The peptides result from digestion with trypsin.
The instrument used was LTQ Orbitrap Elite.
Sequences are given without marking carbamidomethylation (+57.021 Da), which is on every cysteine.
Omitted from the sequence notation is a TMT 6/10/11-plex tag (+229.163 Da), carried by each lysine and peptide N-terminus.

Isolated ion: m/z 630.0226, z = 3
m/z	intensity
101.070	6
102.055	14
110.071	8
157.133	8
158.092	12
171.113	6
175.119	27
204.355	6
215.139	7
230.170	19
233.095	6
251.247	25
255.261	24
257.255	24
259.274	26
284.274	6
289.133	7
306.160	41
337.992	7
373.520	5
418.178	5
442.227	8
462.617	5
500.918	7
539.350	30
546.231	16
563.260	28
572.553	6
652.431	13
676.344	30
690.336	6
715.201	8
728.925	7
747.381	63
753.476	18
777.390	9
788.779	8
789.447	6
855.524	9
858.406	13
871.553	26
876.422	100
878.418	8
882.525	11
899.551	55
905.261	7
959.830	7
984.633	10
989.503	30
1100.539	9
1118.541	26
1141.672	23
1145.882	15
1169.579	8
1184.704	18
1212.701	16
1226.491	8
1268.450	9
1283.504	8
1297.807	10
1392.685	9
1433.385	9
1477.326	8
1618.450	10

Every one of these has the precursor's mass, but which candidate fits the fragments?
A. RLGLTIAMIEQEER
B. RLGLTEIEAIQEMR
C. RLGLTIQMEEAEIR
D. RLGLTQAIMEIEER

B - RLGLTEIEAIQEMR. The b and y ions that match come to 2 for A, 10 for B, 2 for C and 2 for D.

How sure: secure, 99%
Annotated peaks:
101.070: imm(Q)
102.055: imm(E)
158.092: y_1-NH3
171.113: internal LG
175.119: y_1
215.139: internal LT
230.170: cleaved tag
289.133: y_2-NH3
306.160: y_2
418.178: y_3-NH3
442.227: internal EAIQ
539.350: b_3-NH3
546.231: y_4-NH3
563.260: y_4
652.431: b_4-NH3
676.344: y_5
747.381: y_6
753.476: b_5-NH3
858.406: y_7-H2O
871.553: a_6
876.422: y_7
882.525: b_6-NH3
899.551: b_6
989.503: y_8
1100.539: y_9-H2O
1118.541: y_9
1141.672: b_8